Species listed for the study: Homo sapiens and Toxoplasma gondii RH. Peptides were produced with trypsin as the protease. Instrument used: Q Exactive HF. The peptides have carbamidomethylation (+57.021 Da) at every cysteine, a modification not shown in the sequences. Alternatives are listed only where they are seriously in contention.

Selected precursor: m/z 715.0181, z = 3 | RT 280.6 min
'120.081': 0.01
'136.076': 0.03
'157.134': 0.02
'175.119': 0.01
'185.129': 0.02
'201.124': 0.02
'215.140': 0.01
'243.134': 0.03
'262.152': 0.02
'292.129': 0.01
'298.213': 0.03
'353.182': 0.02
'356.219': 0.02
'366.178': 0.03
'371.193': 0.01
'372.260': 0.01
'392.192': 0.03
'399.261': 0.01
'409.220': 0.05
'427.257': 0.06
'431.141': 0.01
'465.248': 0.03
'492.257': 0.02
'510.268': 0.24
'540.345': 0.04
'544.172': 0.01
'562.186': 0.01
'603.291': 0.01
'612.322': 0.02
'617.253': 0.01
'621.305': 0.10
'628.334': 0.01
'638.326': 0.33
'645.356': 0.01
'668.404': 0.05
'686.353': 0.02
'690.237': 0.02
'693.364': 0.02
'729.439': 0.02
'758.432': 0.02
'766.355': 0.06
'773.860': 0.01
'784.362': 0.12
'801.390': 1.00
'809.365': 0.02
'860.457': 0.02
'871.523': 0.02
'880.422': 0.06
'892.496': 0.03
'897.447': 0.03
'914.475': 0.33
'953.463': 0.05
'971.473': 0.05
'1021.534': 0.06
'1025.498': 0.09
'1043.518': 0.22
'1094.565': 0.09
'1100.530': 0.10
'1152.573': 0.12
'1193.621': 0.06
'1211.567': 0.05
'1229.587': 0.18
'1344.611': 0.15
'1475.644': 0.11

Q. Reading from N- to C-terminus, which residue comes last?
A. R, arginine.

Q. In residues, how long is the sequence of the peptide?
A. It contains 18 residues.

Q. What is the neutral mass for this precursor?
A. 2142.032 Da. Working: subtract the proton mass 1.00728 from the m/z, then multiply by 3.

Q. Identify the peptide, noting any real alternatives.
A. ALLELQMDGEEIYQTFSR
Estimated probability: 0.99
Other candidates: n/a

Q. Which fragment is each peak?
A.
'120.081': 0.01 imm. F
'136.076': 0.03 imm. Y
'157.134': 0.02 a2
'175.119': 0.01 y1
'185.129': 0.02 b2
'201.124': 0.02 unassigned
'215.140': 0.01 internal LE-CO
'243.134': 0.03 internal LE
'262.152': 0.02 y2
'292.129': 0.01 internal YQ
'298.213': 0.03 b3
'353.182': 0.02 internal ELQ-H2O
'356.219': 0.02 internal LLE
'366.178': 0.03 unassigned
'371.193': 0.01 internal ELQ
'372.260': 0.01 unassigned
'392.192': 0.03 y3-NH3
'399.261': 0.01 a4
'409.220': 0.05 y3
'427.257': 0.06 b4
'431.141': 0.01 internal DGEE
'465.248': 0.03 unassigned
'492.257': 0.02 y4-H2O
'510.268': 0.24 y4
'540.345': 0.04 b5
'544.172': 0.01 unassigned
'562.186': 0.01 unassigned
'603.291': 0.01 unassigned
'612.322': 0.02 unassigned
'617.253': 0.01 unassigned
'621.305': 0.10 y5-NH3
'628.334': 0.01 unassigned
'638.326': 0.33 y5
'645.356': 0.01 unassigned
'668.404': 0.05 b6
'686.353': 0.02 unassigned
'690.237': 0.02 unassigned
'693.364': 0.02 unassigned
'729.439': 0.02 unassigned
'758.432': 0.02 unassigned
'766.355': 0.06 unassigned
'773.860': 0.01 unassigned
'784.362': 0.12 y6-NH3
'801.390': 1.00 y6
'809.365': 0.02 unassigned
'860.457': 0.02 unassigned
'871.523': 0.02 unassigned
'880.422': 0.06 unassigned
'892.496': 0.03 unassigned
'897.447': 0.03 b8-NH3
'914.475': 0.33 b8
'953.463': 0.05 unassigned
'971.473': 0.05 unassigned
'1021.534': 0.06 unassigned
'1025.498': 0.09 y8-H2O
'1043.518': 0.22 y8
'1094.565': 0.09 unassigned
'1100.530': 0.10 b10
'1152.573': 0.12 unassigned
'1193.621': 0.06 unassigned
'1211.567': 0.05 b11-H2O
'1229.587': 0.18 unassigned
'1344.611': 0.15 y11
'1475.644': 0.11 y12

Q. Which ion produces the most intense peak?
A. m/z 801.390: y6, the last 6 residues (YQTFSR), charge 1+.

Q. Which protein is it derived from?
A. Elongation factor 2, putative (BN1205_043820, B6KID3, Toxoplasma gondii), residues 157 to 174.

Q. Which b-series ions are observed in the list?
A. b2, b3, b4, b5, b6, b8 and b10.

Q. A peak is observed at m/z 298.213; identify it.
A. You are looking at b3 at m/z 298.213, which corresponds to the first 3 residues (ALL), charge 1+.